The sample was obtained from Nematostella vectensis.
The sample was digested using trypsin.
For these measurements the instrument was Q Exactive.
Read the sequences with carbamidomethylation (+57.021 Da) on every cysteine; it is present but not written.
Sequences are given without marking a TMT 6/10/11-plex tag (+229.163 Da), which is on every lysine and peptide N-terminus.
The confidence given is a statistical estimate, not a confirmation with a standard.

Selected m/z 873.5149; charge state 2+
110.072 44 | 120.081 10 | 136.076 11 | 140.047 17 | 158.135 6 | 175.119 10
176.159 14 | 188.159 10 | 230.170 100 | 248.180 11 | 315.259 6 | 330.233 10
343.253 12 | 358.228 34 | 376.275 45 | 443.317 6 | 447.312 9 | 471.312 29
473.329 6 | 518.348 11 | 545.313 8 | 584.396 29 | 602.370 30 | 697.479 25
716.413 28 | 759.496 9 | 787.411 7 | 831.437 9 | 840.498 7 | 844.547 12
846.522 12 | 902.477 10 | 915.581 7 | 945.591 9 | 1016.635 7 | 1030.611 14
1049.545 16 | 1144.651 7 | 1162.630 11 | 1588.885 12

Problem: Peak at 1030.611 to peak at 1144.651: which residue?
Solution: The match is asparagine (N): gap 114.040, residue mass 114.043.

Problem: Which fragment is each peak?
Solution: 120.08 imm. F, 230.17 whole tag, 330.23 a1, 358.23 b1, 376.28 y1, 443.32 a2, 471.31 b2, 584.40 b3, 602.37 y3, 697.48 b4, 716.41 y4, 831.44 y5, 844.55 b5, 902.48 y6, 915.58 b6, 1030.61 b7, 1049.55 y7, 1144.65 b8, 1162.63 y8

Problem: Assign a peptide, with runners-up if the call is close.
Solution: QLLLFADNPEK, firm

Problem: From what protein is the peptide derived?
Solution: DNA/RNA-binding protein Kin17 WH-like domain-containing protein (NEMVEDRAFT_v1g114270, A7SDF8), residues 55 to 65.

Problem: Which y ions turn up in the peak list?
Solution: y1, y3, y4, y5, y6, y7 and y8.

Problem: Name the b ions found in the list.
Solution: b1, b2, b3, b4, b5, b6, b7 and b8.